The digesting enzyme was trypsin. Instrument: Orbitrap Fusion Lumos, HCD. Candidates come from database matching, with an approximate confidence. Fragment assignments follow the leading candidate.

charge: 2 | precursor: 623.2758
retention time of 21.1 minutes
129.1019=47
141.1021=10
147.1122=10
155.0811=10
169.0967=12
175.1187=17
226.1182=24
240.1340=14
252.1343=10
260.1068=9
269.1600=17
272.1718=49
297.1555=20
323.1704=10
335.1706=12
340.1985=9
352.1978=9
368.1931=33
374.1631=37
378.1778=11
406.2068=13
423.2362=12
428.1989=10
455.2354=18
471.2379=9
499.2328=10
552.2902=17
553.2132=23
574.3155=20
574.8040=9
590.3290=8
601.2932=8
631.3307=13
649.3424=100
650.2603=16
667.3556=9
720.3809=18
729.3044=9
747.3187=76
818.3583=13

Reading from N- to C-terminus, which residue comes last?
It is arginine (R).

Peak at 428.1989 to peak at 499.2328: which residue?
The separation is 71.0339, consistent with alanine (A) at residue mass 71.0371.

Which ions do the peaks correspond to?
175.1187	y1
272.1718	y2
553.2132	y5
650.2603	y6
747.3187	y7
374.1631	y7++
818.3583	y8
260.1068	b3
428.1989	b5
499.2328	b6
455.2354	y5-H3PO4
552.2902	y6-H3PO4
649.3424	y7-H3PO4
729.3044	y7-H2O
720.3809	y8-H3PO4
471.2379	a6
141.1021	PA-CO internal
155.0811	GP internal
169.0967	PA internal
226.1182	AGP internal
240.1340	PAA internal
252.1343	PPG internal
297.1555	AGPA internal
323.1704	APPG internal

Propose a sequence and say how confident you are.
MAGPAAPPGGS(+79.97)PR [secure]